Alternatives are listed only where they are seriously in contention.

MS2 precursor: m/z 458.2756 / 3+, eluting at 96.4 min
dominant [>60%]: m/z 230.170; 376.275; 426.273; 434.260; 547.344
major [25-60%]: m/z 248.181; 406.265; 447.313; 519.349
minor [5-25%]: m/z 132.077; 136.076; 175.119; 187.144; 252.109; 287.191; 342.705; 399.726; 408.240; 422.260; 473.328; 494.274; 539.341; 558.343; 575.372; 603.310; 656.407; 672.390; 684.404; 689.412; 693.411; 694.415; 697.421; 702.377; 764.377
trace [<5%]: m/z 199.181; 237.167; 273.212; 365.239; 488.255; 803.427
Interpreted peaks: 376.28 is y1, 447.31 is y2, 575.37 is y3, 689.41 is y4, 287.19 is b1, 434.26 is b2, 547.34 is b3, 684.40 is b4, 342.71 is b4^2, 399.73 is b5^2, 558.34 is y3-17, 672.39 is y4-17, 406.27 is a2, 519.35 is a3, 656.41 is a4, 252.11 is int(HN), 230.17 is cleaved tag
Proposed peptide: [TMT6plex]-GFLHNQAK[TMT6plex]
P(correct): 0.99
Elemental formula: C57[13C]8H103N15[15N]2O15 | Explained intensity: 65% | Cleavages seen: 7 of 7 | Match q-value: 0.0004 | From protein: DNA dC->dU-editing enzyme APOBEC-3A (APOBEC3A, P31941) | Location: 53-60 | Observed mass: 1371.805 Da

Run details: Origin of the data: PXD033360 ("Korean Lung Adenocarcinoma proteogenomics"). Organism: Homo sapiens. The sample: material: lung tissue; clinical group: never-smoker lung adenocarcinoma without EGFR or ALK alteration; extract: tryptic peptides, high-pH reversed-phase fraction, global proteome; fraction: 20. Peptides were generated by digestion with trypsin. Mass spectrometer: Q Exactive. Fragmentation method: HCD.